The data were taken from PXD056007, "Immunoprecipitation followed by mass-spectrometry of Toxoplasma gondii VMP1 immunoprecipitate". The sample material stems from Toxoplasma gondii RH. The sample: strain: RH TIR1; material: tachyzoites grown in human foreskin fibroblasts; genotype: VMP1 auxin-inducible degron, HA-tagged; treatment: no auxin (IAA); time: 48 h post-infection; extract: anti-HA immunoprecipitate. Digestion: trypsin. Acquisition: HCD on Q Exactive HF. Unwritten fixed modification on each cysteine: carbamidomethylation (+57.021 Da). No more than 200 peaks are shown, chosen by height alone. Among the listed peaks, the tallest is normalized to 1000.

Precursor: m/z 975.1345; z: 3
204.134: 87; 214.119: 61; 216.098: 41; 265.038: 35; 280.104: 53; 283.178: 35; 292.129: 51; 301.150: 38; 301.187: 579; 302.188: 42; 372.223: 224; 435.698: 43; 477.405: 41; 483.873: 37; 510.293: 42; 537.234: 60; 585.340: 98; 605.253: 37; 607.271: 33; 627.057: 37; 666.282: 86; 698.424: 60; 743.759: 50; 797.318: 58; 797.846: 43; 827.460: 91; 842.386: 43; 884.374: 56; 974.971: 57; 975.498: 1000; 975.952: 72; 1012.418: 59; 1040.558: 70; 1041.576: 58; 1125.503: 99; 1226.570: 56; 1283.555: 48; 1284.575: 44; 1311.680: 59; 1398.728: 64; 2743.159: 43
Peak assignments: 204.134: y2, 214.119: int. VN, 216.098: int. SQ, 280.104: b2, 283.178: y3-H2O, 301.187: y3, 302.188: y3 13C, 372.223: y4, 537.234: b4, 585.340: y6, 605.253: b10-NH3++, 666.282: b5, 698.424: y7, 797.318: b6, 797.846: b14-H2O++, 827.460: y8, 884.374: b7, 1012.418: b8, 1040.558: y10, 1125.503: b9, 1226.570: b10, 1283.555: b11, 1311.680: y13, 1398.728: y14
Putative IDs: {"(+27.99)-NHKEEMSQLTGQNSGDVNVEINVAPGK": 0.75, "NHK(+27.99)EEMSQLTGQNSGDVNVEINVAPGK": 0.10}
Species: Homo sapiens
Neutral mass: 2922.382 Da